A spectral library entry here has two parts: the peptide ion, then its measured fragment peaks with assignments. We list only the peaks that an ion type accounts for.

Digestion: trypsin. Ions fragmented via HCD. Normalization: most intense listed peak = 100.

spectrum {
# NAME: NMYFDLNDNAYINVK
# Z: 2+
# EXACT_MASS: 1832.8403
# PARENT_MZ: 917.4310
m/z	intensidad	asignación
201.124	16	int(DL-CO)
218.096	85	a2+
229.065	11	b2-NH3+
229.121	11	int(DL)
246.091	81	b2+
246.183	11	y2+
343.198	10	y3-NH3+
360.224	49	y3+
409.154	100	b3+
426.168	31	int(YFD)
473.310	43	y4+
636.372	30	y5+
821.454	18	y7+
936.478	17	y8+
1050.527	52	y9+
1163.593	23	y10+
1278.627	41	y11+
1425.721	41	y12+
1588.741	22	y13+
}
Probability: 0.99

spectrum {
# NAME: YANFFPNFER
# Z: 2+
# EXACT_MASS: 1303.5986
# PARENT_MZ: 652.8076
m/z	intensidad	asignación
136.076	85	immonium Y
175.119	21	y1+
186.088	7	int(AN)
207.113	36	a2+
212.103	7	int(PN)
234.122	15	int(NF-CO)
235.108	24	b2+
262.118	8	int(NF)
331.668	5	y5++
349.151	24	b3+
359.173	5	int(FPN)
409.188	7	int(NFF)
468.225	5	a4+
496.221	4	b4+
565.270	4	y4+
645.301	9	y5-NH3+
662.328	100	y5+
792.367	5	y6-NH3+
809.395	43	y6+
956.464	21	y7+
1053.479	6	y8-NH3+
1070.507	27	y8+
1141.542	9	y9+
}
Probability: 0.99

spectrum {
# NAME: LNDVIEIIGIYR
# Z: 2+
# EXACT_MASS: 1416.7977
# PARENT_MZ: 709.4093
m/z	intensidad	asignación
175.119	15	y1+
200.140	5	a2+
211.109	10	b2-NH3+
228.135	34	b2+
230.078	11	int(ND)
243.136	7	int(IE)
326.136	6	b3-NH3+
329.146	12	int(NDV)
338.184	7	y2+
343.162	80	b3+
414.238	20	a4+
425.203	7	b4-NH3+
442.232	15	b4+
508.291	26	y4+
621.376	29	y5+
684.358	6	b6+
734.459	32	y6+
845.494	5	y7-H2O+
863.501	81	y7+
976.585	100	y8+
1075.660	21	y9+
1190.680	34	y10+
1304.725	6	y11+
}
Probability: 0.99

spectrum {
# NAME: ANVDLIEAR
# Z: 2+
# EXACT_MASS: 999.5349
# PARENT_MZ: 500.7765
m/z	intensidad	asignación
158.093	18	a2+
169.061	31	b2-NH3+
175.120	32	y1+
186.088	100	b2+
246.157	29	y2+
375.199	19	y3+
488.285	32	y4+
601.364	48	y5+
716.393	90	y6+
815.462	36	y7+
}
Probability: 0.99